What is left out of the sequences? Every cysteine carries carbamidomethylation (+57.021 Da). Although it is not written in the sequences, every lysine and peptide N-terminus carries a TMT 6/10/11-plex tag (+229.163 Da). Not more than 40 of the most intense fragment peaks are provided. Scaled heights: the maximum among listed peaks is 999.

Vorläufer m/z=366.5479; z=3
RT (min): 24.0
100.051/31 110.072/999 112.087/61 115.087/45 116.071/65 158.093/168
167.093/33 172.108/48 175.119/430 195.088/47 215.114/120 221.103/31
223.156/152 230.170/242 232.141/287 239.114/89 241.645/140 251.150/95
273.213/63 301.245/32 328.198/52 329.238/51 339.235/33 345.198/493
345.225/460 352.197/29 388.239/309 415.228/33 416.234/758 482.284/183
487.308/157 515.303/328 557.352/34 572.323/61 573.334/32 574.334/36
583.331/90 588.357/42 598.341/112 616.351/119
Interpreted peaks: 175.119 -> y1 +R, 232.141 -> y2 +G, 345.225 -> y3 +I, 482.284 -> y4 +H, 241.645 -> y4²⁺, 583.331 -> y5 +T, 345.198 -> b1 +D, 416.234 -> b2 +A, 515.303 -> b3 +V, 616.351 -> b4 +T, 158.093 -> y1-NH3, 215.114 -> y2-NH3, 328.198 -> y3-NH3, 598.341 -> b4-H2O, 388.239 -> a2, 487.308 -> a3, 588.357 -> a4, 221.103 -> internal TH-H2O, 223.156 -> internal HI-CO, 239.114 -> internal TH, 251.150 -> internal HI, 352.197 -> internal THI, 110.072 -> imm(H), 112.087 -> imm(R-NH3), 230.170 -> whole tag
Proposed sequence: DAVTHIGR [high]
Calculated monoisotopic mass: 1096.6192 Da; Error: +2.4 ppm; Explained intensity: 90%; Cleavages seen: 7 of 7; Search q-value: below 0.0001; Protein match: Eukaryotic translation initiation factor 4E (Eif4e, P63073); Protein positions: 174-181; Precursor neutral mass: 1096.622 Da; Residues whose order the peaks leave open: none

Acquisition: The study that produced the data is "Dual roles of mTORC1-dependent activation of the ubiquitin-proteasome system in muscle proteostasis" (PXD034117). Organism of origin: Mus musculus. The sample: material: skeletal muscle. The protease used was trypsin. Mass spectrometer: Q Exactive HF.